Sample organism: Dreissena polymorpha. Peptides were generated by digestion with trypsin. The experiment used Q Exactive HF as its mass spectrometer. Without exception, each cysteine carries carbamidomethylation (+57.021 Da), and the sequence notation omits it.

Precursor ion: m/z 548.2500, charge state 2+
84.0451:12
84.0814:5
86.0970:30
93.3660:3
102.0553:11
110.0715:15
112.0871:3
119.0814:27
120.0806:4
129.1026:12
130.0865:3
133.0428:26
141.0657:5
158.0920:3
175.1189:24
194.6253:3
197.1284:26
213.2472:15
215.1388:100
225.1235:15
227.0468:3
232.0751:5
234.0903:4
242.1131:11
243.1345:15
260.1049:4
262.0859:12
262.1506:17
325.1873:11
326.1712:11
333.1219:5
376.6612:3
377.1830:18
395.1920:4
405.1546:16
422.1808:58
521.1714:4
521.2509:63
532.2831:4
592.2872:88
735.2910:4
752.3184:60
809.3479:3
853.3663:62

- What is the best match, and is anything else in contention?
  ELTCAVCSR - very strong

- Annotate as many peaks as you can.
  84.0451 imm(E-H2O); 86.0970 imm(L/I); 102.0553 a1+; 112.0871 imm(R-NH3); 133.0428 imm(C(cam)); 158.0920 y1-NH3+; 175.1189 y1+; 215.1388 a2+; 225.1235 b2-H2O+; 232.0751 internal-CA; 234.0903 internal-TC-CO; 243.1345 b2+; 260.1049 internal-VC; 262.0859 internal-TC; 262.1506 y2+; 326.1712 b3-H2O+; 333.1219 internal-TCA; 376.6612 y6++; 405.1546 y3-NH3+; 422.1808 y3+; 521.2509 y4+; 592.2872 y5+; 735.2910 y6-NH3+; 752.3184 y6+; 853.3663 y7+

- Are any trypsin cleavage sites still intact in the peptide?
  Zero.

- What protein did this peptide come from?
  Short-chain collagen C4-like (DPMN_144444, A0A9D4GIA4), residues 261 to 269 (other genes whose proteins hold it: 2).

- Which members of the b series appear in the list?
  b2.

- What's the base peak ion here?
  Peak at m/z 215.1388, assigned a2+: the first 2 residues (EL), charge 1+, minus CO.